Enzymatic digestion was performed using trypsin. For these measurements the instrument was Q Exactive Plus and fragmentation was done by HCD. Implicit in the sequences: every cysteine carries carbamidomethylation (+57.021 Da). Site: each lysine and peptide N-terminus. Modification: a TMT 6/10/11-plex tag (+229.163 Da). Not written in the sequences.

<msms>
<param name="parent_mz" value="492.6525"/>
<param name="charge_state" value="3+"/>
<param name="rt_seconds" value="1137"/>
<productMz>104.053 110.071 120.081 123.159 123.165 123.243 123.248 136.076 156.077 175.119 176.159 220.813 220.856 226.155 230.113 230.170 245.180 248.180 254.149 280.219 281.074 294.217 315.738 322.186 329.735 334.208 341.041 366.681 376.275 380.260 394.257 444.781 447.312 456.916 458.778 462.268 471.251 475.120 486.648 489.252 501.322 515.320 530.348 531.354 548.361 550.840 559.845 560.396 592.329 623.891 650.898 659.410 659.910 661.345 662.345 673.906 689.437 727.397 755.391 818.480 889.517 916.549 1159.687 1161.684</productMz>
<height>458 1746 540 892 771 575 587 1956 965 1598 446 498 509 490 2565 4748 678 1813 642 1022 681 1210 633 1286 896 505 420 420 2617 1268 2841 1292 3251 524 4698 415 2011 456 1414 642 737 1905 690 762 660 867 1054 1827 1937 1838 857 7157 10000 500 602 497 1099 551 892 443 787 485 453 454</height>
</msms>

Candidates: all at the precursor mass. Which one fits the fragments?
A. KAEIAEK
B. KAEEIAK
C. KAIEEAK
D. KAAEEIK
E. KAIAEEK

KAEEIAK, candidate B.

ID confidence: 99%
Ions assigned: 376.275 y1, 447.312 y2, 560.396 y3, 689.437 y4, 818.480 y5, 889.517 y6, 294.217 b1^2, 329.735 b2^2, 394.257 b3^2, 916.549 b4, 458.778 b4^2, 515.320 b5^2, 550.840 b6^2, 486.648 prec-H2O^3, 230.170 tag ion